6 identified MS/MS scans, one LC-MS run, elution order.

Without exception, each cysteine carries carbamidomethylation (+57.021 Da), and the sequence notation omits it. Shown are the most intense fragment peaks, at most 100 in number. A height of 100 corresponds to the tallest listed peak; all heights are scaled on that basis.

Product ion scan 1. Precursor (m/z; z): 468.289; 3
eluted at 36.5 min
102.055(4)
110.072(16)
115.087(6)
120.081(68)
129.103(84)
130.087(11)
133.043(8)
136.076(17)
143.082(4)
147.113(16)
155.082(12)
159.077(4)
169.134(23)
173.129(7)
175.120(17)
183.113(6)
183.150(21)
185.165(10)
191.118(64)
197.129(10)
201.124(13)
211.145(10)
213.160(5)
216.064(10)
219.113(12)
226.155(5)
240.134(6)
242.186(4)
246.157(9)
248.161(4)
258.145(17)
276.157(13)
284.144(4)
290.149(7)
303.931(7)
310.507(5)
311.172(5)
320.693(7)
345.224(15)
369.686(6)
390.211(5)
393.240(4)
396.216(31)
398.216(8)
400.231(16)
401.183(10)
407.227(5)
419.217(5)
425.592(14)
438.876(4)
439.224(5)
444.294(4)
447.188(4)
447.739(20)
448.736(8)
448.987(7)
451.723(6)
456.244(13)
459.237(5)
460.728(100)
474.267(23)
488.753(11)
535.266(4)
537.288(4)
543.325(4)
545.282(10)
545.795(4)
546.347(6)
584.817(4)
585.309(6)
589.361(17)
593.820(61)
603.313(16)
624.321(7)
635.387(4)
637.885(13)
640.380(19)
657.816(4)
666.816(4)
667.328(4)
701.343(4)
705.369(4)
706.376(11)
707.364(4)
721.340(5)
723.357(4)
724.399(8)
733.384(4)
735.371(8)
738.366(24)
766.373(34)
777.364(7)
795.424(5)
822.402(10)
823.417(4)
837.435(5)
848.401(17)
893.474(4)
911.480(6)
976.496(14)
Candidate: KPPLAQKPSIAPR, 0.90
Matched intensity: 8% | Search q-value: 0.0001 | Protein's organism: Mus musculus | Precursor neutral mass: 1401.845 Da | Order taken from the database: P3-Q6, S9-P12
Ion assignments:
- 175.120: y1
- 226.155: b2
- 320.693: y6++
- 393.240: y11+++
- 425.592: y12+++
- 543.325: y5
- 589.361: y11++
- 635.387: b6
- 637.885: y12++
- 640.380: y6

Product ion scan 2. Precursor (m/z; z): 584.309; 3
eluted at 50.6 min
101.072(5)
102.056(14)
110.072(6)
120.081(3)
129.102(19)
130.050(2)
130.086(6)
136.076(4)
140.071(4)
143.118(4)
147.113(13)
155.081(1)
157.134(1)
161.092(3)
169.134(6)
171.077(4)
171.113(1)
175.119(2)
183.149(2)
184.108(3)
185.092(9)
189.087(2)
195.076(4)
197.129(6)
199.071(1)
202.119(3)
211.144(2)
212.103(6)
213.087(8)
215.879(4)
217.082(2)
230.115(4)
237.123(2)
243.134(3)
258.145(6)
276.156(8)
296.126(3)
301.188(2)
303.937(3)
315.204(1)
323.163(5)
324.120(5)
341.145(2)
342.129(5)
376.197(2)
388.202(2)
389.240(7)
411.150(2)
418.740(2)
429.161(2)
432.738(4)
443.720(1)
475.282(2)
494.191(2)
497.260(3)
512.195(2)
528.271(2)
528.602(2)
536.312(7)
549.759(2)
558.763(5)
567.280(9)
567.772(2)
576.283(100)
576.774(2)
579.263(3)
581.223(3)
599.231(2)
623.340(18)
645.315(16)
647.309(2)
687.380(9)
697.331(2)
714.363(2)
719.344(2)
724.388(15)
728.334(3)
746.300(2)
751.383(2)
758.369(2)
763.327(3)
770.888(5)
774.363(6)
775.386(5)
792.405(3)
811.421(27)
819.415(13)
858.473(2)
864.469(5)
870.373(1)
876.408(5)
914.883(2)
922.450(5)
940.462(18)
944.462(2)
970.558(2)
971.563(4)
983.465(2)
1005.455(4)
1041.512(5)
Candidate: LPSRPGAQGIEPQNMR, 0.90
Matched intensity: 15% | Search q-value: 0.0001 | Protein's organism: Mus musculus | Precursor neutral mass: 1749.905 Da | Order taken from the database: S3-Q8, P12-M15
Ion assignments:
- 101.072: Q immonium
- 102.056: E immonium
- 175.119: y1
- 183.149: a2
- 211.144: b2
- 323.163: y5++
- 432.738: b9++
- 645.315: y5
- 770.888: y14++
- 774.363: y6
- 819.415: y15++
- 864.469: b9
- 944.462: y8
Another precursor seems to contribute: QTESTSFLEK (2+, m/z 585.29): y1 147.113, b2 230.115, y2 276.156, y3 389.240, y4 536.312, y5 623.340, y6 724.388, y7 811.421, y8 940.462, y9 1041.512

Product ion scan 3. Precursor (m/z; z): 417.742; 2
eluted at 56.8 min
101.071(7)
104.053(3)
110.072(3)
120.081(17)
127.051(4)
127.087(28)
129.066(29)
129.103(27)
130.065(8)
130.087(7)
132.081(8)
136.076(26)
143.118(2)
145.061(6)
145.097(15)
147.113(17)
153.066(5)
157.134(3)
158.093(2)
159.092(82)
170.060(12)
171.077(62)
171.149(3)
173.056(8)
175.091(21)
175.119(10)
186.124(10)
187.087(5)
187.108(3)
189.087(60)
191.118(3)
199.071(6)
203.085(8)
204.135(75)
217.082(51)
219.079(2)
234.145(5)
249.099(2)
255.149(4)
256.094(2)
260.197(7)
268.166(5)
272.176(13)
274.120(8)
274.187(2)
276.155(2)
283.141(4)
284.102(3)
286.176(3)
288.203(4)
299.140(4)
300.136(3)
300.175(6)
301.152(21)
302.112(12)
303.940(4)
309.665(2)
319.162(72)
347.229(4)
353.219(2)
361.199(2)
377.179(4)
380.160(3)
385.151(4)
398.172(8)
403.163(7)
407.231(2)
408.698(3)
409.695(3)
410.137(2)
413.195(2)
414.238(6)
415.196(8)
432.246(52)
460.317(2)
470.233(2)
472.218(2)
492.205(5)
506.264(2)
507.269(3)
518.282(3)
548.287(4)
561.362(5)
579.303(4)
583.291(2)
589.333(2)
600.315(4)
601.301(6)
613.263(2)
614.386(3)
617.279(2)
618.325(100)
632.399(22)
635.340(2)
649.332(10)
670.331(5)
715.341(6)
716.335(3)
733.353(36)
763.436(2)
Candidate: AMATLLSK, 0.90
Matched intensity: 13% | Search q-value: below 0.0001 | Protein's organism: Mus musculus | Precursor neutral mass: 833.469 Da | Order taken from the database: none
Ion assignments:
- 104.053: M immonium
- 129.103: y1-H2O
- 130.087: y1-NH3
- 147.113: y1
- 175.091: a2
- 203.085: b2
- 234.145: y2
- 272.176: y5-H2O++
- 274.120: b3
- 347.229: y3
- 460.317: y4
- 561.362: y5
- 614.386: y6-H2O
- 632.399: y6
- 763.436: y7
Another precursor seems to contribute: TDWLDGK (2+, m/z 417.70): y2 204.135, b2 217.082, y3 319.162, b3 403.163, y4 432.246, y5 618.325, y6 733.353

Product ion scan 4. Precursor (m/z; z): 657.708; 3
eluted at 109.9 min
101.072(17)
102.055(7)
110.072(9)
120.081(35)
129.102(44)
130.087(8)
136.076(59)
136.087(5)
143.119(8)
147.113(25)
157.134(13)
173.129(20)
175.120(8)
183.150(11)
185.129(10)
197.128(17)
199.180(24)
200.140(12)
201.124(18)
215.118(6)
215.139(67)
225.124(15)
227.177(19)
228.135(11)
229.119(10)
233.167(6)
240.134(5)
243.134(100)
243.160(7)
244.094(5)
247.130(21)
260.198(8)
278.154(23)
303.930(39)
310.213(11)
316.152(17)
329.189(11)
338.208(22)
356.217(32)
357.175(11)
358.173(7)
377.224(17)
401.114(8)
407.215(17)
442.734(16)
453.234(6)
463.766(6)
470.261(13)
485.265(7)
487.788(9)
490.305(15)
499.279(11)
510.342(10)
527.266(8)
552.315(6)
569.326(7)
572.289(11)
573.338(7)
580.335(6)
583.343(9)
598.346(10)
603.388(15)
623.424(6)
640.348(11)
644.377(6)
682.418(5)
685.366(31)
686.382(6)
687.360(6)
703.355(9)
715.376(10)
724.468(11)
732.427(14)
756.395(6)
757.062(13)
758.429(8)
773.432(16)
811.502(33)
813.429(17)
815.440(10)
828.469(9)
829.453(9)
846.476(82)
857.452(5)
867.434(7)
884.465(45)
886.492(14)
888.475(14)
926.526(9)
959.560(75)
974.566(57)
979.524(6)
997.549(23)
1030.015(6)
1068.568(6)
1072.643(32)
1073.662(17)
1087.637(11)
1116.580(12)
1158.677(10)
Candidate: KQEWIQAIYSTIHLLK, 0.99
Matched intensity: 33% | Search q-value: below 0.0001 | Protein's organism: Mus musculus | Precursor neutral mass: 1970.102 Da | Order taken from the database: K1-W4, H13-L14
Ion assignments:
- 101.072: Q immonium
- 102.055: E immonium
- 110.072: H immonium
- 120.081: b2-H2O++
- 129.102: y1-H2O
- 130.087: y1-NH3
- 136.076: Y immonium
- 147.113: y1
- 240.134: b2-NH3
- 260.198: y2
- 407.215: b6++
- 442.734: b7++
- 487.788: y8++
- 499.279: b8++
- 510.342: y4
- 572.289: b4
- 623.424: y5
- 685.366: b5
- 724.468: y6
- 811.502: y7
- 813.429: b6
- 867.434: b7-NH3
- 884.465: b7
- 974.566: y8
- 979.524: b8-H2O
- 997.549: b8
- 1087.637: y9
- 1158.677: y10
Another precursor seems to contribute: ELIINEILVMK (2+, m/z 657.89): b2 243.134, y2 278.154, b3 356.217, y3 377.224, y4 490.305, b5 583.343, y5 603.388, y7 846.476, y8 959.560, y9 1072.643

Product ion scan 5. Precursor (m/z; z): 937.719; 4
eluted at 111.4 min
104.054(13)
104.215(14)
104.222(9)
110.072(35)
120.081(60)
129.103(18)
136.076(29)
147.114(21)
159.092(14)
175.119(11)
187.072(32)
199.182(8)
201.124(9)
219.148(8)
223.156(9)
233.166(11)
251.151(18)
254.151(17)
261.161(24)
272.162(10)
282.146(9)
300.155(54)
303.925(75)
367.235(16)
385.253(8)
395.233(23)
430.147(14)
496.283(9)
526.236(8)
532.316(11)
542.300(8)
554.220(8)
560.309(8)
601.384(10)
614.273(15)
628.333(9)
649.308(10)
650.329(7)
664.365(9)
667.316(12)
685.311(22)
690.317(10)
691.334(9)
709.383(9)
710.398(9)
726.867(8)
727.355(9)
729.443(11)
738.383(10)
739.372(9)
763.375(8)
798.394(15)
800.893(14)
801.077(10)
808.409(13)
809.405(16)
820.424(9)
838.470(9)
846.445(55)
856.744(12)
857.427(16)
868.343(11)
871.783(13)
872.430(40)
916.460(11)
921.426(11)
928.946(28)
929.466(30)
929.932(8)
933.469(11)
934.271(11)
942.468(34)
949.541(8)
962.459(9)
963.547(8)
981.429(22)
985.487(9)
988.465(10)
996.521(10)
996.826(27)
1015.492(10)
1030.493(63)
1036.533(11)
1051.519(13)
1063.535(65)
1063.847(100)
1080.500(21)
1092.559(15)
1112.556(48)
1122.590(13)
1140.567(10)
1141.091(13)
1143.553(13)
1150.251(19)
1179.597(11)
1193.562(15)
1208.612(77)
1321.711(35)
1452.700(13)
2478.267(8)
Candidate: EGILFVTYPDGRPTGDAFVLFACEEYAQNALRK, 0.99
Matched intensity: 35% | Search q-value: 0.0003 | Protein's organism: Mus musculus | Precursor neutral mass: 3746.847 Da | Order taken from the database: E1-G2, P9-D10, G11-F21, C23-E25, Y26-A27, N29-R32
Ion assignments:
- 120.081: F immonium
- 129.103: y1-H2O
- 136.076: Y immonium
- 147.114: y1
- 187.072: b2
- 272.162: a3
- 282.146: b3-H2O
- 300.155: b3
- 395.233: b4-H2O
- 532.316: a5
- 542.300: b5-H2O
- 560.309: b5
- 601.384: y5
- 691.334: y11++
- 726.867: y12++
- 729.443: y6
- 871.783: y23+++
- 933.469: prec-NH3++++
- 942.468: y25+++
- 963.547: y8
- 996.826: y26+++
- 1030.493: y27+++
- 1063.535: y28+++
- 1092.559: y19-H2O++
- 1112.556: y29+++
- 1143.553: y20-NH3++
- 1150.251: y30+++
- 1452.700: y12

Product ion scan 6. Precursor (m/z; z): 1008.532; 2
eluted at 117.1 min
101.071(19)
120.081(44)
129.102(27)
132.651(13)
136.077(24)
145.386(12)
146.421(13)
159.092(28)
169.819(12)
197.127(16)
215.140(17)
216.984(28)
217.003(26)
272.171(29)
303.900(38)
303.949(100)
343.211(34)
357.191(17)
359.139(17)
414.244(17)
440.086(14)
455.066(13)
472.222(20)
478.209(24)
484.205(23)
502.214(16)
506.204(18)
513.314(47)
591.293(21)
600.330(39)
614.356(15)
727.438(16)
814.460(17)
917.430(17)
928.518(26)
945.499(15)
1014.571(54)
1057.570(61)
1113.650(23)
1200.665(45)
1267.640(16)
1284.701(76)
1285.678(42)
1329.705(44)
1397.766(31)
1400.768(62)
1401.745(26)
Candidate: FDGWLINIENSLTPAAVR, 0.90
Matched intensity: 31% | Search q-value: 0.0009 | Protein's organism: Mus musculus | Precursor neutral mass: 2015.049 Da | Order taken from the database: F1-W4, N7-I8, N10-S11, P14-R18
Ion assignments:
- 120.081: F immonium
- 159.092: W immonium
- 357.191: internal GWL
- 478.209: a4
- 506.204: b4
- 513.314: y5
- 614.356: y6
- 727.438: y7
- 928.518: y9
- 1057.570: y10
- 1267.640: y12-NH3
- 1284.701: y12
- 1397.766: y13
Another precursor seems to contribute: ELDSGLAESVSTLIWAAPR (2+, m/z 1008.03): y2 272.171, y3 343.211, y4 414.244, b5 502.214, y9 1014.571, y11 1200.665, y12 1329.705

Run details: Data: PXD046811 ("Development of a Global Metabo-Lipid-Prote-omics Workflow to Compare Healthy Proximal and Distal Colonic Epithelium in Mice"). Organism: Mus musculus. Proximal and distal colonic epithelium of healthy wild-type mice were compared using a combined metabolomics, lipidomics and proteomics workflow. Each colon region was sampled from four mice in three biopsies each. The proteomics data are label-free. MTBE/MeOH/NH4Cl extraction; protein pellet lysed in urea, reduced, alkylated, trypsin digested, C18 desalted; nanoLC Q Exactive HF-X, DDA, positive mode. The enzyme used for digestion was trypsin. Spectra were recorded on Q Exactive HF-X using HCD fragmentation.